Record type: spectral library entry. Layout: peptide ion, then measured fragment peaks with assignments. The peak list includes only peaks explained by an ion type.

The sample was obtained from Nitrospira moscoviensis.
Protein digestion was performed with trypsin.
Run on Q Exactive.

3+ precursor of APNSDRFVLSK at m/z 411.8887
86.097 100 immonium L/I
88.040 16 immonium D
112.087 11 immonium R-NH3
120.081 18 immonium F
129.102 43 y1-H2O
130.086 35 y1-NH3
141.102 23 a2
147.112 35 y1
169.096 9 b2
216.134 16 y2-H2O
234.144 28 y2
347.226 8 y3
359.168 6 internal SDR
375.236 8 y6²⁺
388.210 15 y10³⁺
476.265 10 y8²⁺
524.770 6 y9-NH3²⁺
533.286 28 y9²⁺
ID confidence: very strong, 99%